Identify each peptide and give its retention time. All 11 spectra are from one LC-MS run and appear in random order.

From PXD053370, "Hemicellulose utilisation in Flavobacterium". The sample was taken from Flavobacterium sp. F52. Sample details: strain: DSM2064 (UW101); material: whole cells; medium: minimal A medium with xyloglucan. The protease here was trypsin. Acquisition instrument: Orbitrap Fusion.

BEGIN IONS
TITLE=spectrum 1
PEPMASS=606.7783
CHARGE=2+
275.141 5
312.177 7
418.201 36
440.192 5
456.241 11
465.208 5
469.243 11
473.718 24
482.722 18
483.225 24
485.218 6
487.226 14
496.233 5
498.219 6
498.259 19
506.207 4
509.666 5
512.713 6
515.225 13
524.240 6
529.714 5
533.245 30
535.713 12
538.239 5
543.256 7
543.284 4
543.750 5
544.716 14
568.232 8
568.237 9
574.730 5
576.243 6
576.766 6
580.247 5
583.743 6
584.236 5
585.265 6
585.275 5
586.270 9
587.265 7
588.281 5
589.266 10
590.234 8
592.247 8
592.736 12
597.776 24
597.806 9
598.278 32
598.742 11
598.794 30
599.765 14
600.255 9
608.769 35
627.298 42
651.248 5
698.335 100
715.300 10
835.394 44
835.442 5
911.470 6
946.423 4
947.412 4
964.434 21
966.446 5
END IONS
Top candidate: FTEHAEWHR
Assignment confidence: confident
Annotation:
ion	m/z
y(2)	312.177
y(6)++	418.201
y(7)-H2O++	473.718
y(7)++	482.722
a(4)	487.226
y(3)	498.259
b(4)	515.225
y(8)-H2O++	524.240
y(8)++	533.245
p-H2O++	597.776
p-H2O++ isotope	598.278
y(4)	627.298
y(5)	698.335
b(6)	715.300
y(6)	835.394
y(7)-H2O	946.423
y(7)-NH3	947.412
y(7)	964.434
Eluted at 14.1 min

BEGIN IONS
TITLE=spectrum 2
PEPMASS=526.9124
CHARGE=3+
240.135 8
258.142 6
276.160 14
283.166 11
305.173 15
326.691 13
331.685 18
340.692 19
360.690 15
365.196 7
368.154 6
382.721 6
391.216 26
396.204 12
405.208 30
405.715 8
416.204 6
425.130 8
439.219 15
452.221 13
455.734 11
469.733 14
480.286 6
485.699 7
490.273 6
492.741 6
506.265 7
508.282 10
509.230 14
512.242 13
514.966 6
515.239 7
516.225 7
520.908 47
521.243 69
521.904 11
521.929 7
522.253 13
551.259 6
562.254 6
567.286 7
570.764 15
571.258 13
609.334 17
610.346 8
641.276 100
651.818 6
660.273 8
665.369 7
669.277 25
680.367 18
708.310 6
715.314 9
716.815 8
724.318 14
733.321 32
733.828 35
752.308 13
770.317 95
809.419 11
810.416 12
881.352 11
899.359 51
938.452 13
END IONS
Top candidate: LKHETAEEDSYEK
Assignment confidence: confident
Annotation:
ion	m/z
y(2)-H2O	258.142
y(2)	276.160
b(5)++	305.173
b(6)-H2O++	331.685
b(6)++	340.692
HET internal	368.154
b(7)-H2O++	396.204
b(7)++	405.208
y(3)	439.219
b(8)++	469.733
y(8)++	485.699
b(4)-H2O	490.273
b(4)	508.282
y(4)-NH3	509.230
p-H2O+++	520.908
p-NH3+++	521.243
b(10)-NH3++	562.254
b(10)++	570.764
b(5)	609.334
y(5)	641.276
y(11)-H2O++	660.273
y(11)++	669.277
b(6)	680.367
b(12)-NH3++	708.310
b(12)++	716.815
y(12)-H2O++	724.318
y(12)++	733.321
y(12)++ isotope	733.828
y(6)-H2O	752.308
y(6)	770.317
b(7)	809.419
y(7)-H2O	881.352
y(7)	899.359
b(8)	938.452
Eluted at 10.4 min

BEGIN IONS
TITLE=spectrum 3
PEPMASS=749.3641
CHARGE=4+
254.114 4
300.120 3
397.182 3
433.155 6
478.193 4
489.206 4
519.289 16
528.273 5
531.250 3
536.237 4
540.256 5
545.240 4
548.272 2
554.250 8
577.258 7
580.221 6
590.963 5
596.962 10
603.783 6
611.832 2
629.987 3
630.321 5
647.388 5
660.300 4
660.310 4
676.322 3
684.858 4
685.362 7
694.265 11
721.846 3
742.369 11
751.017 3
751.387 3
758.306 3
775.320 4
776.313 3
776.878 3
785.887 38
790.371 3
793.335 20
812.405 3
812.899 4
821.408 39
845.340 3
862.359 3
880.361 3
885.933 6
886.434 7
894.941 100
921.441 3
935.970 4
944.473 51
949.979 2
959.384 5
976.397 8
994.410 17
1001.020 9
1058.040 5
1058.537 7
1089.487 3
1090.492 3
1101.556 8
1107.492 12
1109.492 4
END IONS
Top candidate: DTTDFNVSNIVFASDFTDETKKPFQK
Assignment confidence: confident
Annotation:
ion	m/z
b(3)-H2O	300.120
b(4)	433.155
TDFN internal	478.193
y(4)	519.289
b(5)	580.221
y(15)+++	596.962
y(16)+++	629.987
y(16)+++ isotope	630.321
y(5)	647.388
y(11)++	684.858
y(11)++ isotope	685.362
b(6)	694.265
y(12)++	742.369
b(7)-H2O	775.320
b(7)-NH3	776.313
y(13)-H2O++	776.878
y(13)++	785.887
b(7)	793.335
y(14)-H2O++	812.405
y(14)-NH3++	812.899
y(14)++	821.408
b(8)-H2O	862.359
b(8)	880.361
y(15)-H2O++	885.933
y(15)-NH3++	886.434
y(15)++	894.941
y(16)-NH3++	935.970
y(16)++	944.473
b(9)-H2O	976.397
b(9)	994.410
y(17)++	1001.020
y(18)++	1058.040
y(18)++ isotope	1058.537
b(10)-H2O	1089.487
b(10)-H2O isotope	1090.492
y(19)++	1101.556
b(10)	1107.492
Eluted at 41.1 min

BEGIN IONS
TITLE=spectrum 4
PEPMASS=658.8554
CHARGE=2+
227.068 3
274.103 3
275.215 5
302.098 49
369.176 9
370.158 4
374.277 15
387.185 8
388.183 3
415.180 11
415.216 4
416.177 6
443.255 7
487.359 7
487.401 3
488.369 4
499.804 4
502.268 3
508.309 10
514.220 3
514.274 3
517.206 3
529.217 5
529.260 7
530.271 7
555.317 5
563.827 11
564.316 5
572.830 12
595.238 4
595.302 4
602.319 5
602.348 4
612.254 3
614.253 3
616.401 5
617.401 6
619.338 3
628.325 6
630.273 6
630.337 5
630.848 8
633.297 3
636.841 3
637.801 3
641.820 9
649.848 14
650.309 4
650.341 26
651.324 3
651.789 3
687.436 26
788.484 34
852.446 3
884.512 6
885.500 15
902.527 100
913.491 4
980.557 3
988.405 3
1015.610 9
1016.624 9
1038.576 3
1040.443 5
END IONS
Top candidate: GDEINTAEIVKK
Assignment confidence: confident
Annotation:
ion	m/z
a(3)	274.103
b(3)	302.098
y(3)	374.277
a(4)	387.185
b(4)	415.180
TAEI internal	415.216
NTAE internal	416.177
y(8)-NH3++	443.255
y(4)	487.359
y(9)++	508.309
y(10)-H2O++	563.827
y(10)-NH3++	564.316
y(10)++	572.830
b(6)-H2O	612.254
y(5)	616.401
b(6)	630.273
y(11)++	630.337
p-H2O++	649.848
p-NH3++	650.341
y(6)	687.436
y(7)	788.484
y(8)-H2O	884.512
y(8)-NH3	885.500
y(8)	902.527
y(9)	1015.610
Eluted at 18.7 min

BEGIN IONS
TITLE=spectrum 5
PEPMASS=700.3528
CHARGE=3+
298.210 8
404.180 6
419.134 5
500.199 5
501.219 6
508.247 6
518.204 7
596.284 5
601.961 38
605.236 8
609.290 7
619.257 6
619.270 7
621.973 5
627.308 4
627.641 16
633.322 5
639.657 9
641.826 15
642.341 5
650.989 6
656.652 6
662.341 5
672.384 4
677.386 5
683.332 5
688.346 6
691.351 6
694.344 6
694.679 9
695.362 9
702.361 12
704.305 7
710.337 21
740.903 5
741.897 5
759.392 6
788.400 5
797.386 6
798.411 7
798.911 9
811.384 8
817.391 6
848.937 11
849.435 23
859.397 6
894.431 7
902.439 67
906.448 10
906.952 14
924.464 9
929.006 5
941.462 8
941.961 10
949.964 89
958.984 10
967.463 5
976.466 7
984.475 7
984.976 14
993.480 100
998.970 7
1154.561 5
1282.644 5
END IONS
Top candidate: LSSDTDVVKTELTTTMTEK
Assignment confidence: confident
Annotation:
ion	m/z
y(4)	508.247
y(5)	609.290
b(6)	619.257
y(11)-NH3++	633.322
y(11)++	641.826
p-H2O+++	694.344
p-NH3+++	694.679
b(13)++	695.362
y(6)	710.337
y(13)++	740.903
y(14)++	798.411
y(14)++ isotope	798.911
y(7)	811.384
b(8)	817.391
y(15)++	848.937
y(16)++	906.448
y(16)++ isotope	906.952
y(8)	924.464
y(17)-NH3++	941.462
y(17)-NH3++ isotope	941.961
y(17)++	949.964
y(18)-H2O++	984.475
y(18)-NH3++	984.976
y(18)++	993.480
y(10)	1154.561
y(11)	1282.644
Eluted at 30.6 min

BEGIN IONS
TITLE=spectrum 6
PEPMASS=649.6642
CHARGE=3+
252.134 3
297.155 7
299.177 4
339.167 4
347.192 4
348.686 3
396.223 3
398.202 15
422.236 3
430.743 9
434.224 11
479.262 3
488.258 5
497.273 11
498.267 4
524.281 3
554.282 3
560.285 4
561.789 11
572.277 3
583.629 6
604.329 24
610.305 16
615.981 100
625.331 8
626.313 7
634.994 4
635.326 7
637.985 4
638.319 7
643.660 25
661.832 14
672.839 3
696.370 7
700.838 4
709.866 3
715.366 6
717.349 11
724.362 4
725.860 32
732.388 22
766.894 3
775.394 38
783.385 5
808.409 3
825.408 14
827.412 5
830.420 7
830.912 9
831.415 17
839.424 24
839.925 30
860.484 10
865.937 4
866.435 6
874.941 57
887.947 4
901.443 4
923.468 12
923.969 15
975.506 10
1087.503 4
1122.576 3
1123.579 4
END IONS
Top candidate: TPAQVQAEFDKQGLSAEK
Assignment confidence: confident
Annotation:
ion	m/z
b(3)-H2O	252.134
PAQ internal	297.155
y(3)	347.192
PAQV internal	396.223
b(4)	398.202
y(8)++	430.743
y(4)	434.224
b(5)-H2O	479.262
y(9)++	488.258
b(5)	497.273
PAQVQ internal	524.281
y(10)++	561.789
y(16)+++	583.629
y(6)	604.329
y(17)+++	615.981
b(6)	625.331
y(11)++	626.313
p-H2O+++	643.660
y(12)++	661.832
b(7)	696.370
b(13)++	700.838
y(7)-NH3	715.366
y(13)-NH3++	717.349
y(13)++	725.860
y(7)	732.388
y(14)++	775.394
b(8)	825.408
b(16)-H2O++	827.412
y(15)-H2O++	830.420
y(15)-NH3++	830.912
y(15)-NH3++ isotope	831.415
y(15)++	839.424
y(15)++ isotope	839.925
y(8)	860.484
y(16)-H2O++	865.937
y(16)-NH3++	866.435
y(16)++	874.941
y(17)++	923.468
y(17)++ isotope	923.969
y(9)	975.506
b(10)	1087.503
y(10)	1122.576
Eluted at 24.6 min

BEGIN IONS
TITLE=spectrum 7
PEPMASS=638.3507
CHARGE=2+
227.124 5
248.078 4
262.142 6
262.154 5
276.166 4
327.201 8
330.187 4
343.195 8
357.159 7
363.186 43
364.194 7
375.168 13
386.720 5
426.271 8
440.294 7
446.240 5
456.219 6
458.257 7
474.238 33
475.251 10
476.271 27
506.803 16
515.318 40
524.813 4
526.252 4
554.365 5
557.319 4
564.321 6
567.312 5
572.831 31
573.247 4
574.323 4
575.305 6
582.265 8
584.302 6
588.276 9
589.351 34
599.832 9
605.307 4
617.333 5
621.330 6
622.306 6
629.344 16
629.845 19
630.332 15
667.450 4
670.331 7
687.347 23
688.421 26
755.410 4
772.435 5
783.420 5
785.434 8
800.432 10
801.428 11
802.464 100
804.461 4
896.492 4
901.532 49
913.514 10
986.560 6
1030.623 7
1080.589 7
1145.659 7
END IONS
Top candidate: MDKVNVLITDK
Assignment confidence: confident
Annotation:
ion	m/z
y(2)	262.142
NVL internal	327.201
DKV internal	343.195
b(3)-H2O	357.159
y(3)	363.186
b(3)	375.168
VNVL internal	426.271
a(4)	446.240
y(4)-H2O	458.257
b(4)	474.238
y(4)	476.271
y(9)-NH3++	506.803
y(9)++	515.318
y(10)-NH3++	564.321
y(10)++	572.831
b(5)	588.276
y(5)	589.351
p-H2O++	629.344
p-H2O++ isotope	629.845
b(6)	687.347
y(6)	688.421
a(7)	772.435
y(7)-NH3	785.434
b(7)	800.432
y(7)	802.464
b(8)-NH3	896.492
y(8)	901.532
b(8)	913.514
Eluted at 23.7 min

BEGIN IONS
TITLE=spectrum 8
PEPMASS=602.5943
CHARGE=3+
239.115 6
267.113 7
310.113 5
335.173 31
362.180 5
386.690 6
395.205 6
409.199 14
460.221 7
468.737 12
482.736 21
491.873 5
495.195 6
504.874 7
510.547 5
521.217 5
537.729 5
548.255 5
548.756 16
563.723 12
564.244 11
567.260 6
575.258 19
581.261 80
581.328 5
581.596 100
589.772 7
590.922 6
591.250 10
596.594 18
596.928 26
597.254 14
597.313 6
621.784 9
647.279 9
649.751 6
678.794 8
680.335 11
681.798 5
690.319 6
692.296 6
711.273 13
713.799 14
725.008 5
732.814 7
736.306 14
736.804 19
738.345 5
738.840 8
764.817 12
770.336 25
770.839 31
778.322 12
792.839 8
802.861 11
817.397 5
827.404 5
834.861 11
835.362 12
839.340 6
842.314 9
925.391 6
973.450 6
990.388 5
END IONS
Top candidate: HELKGDHFMM[Oxidation]NDGMK
Assignment confidence: confident
Annotation:
ion	m/z
a(2)	239.115
b(2)	267.113
GDH internal	310.113
y(3)	335.173
b(3)-H2O	362.180
b(7)++	409.199
b(8)++	482.736
y(8)++	495.195
b(9)++	548.255
y(9)++	563.723
y(5)	564.244
p-CH4SO+++	581.261
p-CH4SO+++ isotope	581.596
p-H2O+++	596.594
p-NH3+++	596.928
b(10)++	621.784
y(6)-CH4SO	647.279
y(11)++	649.751
b(11)++	678.794
b(6)	680.335
y(12)-CH4SO++	681.798
y(6)	711.273
y(12)++	713.799
b(12)++	736.306
b(12)++ isotope	736.804
y(13)-CH4SO++	738.345
y(13)-CH4SO++ isotope	738.840
b(13)++	764.817
y(13)++	770.336
y(13)++ isotope	770.839
y(7)-CH4SO	778.322
y(14)-CH4SO++	802.861
b(7)	817.397
y(14)++	834.861
y(14)++ isotope	835.362
y(7)	842.314
y(8)-CH4SO	925.391
Eluted at 14.9 min

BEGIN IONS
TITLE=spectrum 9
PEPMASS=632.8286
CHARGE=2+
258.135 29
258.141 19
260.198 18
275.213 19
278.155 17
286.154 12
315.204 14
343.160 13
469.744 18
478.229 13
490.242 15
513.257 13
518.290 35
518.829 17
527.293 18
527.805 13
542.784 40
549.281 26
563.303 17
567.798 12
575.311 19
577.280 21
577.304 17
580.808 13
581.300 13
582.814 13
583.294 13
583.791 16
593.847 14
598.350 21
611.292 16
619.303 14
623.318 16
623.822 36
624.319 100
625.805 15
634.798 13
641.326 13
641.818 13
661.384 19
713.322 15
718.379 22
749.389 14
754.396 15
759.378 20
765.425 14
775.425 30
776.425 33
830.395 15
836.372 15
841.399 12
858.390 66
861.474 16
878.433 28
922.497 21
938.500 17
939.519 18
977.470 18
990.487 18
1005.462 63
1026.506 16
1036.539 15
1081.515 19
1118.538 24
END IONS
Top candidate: NDLTREEFLK
Assignment confidence: probable
Annotation:
ion	m/z
y(2)	260.198
b(3)	343.160
y(8)++	518.290
p-H2O++	623.822
p-NH3++	624.319
a(7)	830.395
b(7)	858.390
y(7)	922.497
a(8)	977.470
b(8)	1005.462
b(9)	1118.538
Eluted at 23.6 min

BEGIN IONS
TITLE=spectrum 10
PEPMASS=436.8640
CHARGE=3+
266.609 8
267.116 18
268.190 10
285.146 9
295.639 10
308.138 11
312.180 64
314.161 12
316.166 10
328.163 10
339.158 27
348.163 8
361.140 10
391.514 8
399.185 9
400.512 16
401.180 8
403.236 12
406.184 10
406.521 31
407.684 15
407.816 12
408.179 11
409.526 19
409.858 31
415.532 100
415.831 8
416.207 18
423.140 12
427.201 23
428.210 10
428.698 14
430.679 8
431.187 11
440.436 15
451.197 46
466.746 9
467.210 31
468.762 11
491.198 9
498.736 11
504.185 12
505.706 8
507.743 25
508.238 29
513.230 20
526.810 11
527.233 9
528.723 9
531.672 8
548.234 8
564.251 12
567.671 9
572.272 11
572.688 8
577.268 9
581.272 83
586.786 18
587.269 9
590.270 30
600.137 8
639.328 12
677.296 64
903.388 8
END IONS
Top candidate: M[Oxidation]FLSHSYDHR
Assignment confidence: confident
Annotation:
ion	m/z
a(2)	267.116
y(4)++	295.639
y(2)	312.180
y(5)++	339.158
y(6)++	407.684
p-CH4SO+++	415.532
y(3)	427.201
p-NH3+++	431.187
y(7)++	451.197
y(8)-H2O++	498.736
y(8)++	507.743
y(9)-H2O++	572.272
y(9)++	581.272
y(4)	590.270
y(5)	677.296
Eluted at 14.1 min

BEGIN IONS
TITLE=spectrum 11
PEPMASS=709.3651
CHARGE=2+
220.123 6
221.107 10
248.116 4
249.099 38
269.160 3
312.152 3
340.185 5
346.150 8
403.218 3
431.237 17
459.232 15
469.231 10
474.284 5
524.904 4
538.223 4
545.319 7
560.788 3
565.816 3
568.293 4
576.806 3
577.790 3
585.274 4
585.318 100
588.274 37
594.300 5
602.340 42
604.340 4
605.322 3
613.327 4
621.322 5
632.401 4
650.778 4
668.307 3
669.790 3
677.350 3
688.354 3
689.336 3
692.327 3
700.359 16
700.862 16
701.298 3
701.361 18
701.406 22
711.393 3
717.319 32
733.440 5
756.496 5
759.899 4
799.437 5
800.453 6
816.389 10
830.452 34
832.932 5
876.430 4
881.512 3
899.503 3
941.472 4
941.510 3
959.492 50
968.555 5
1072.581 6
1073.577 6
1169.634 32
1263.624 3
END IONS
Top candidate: [Gln->pyro-Glu]-QHPIEEVGAWLR
Assignment confidence: confident
Annotation:
ion	m/z
a(2)	221.107
b(2)	249.099
PIE internal	340.185
b(3)	346.150
a(4)	431.237
b(4)	459.232
PIEE internal	469.231
y(3)	474.284
y(4)	545.319
PIEEV internal	568.293
y(10)-NH3++	576.806
y(10)++	585.318
b(5)	588.274
y(5)	602.340
p-H2O++	700.359
p-H2O++ isotope	700.862
p-H2O++ 2nd isotope	701.361
y(6)	701.406
b(6)	717.319
b(7)	816.389
y(7)	830.452
y(8)-H2O	941.472
y(8)	959.492
y(9)	1072.581
y(9) isotope	1073.577
y(10)	1169.634
Eluted at 32.7 min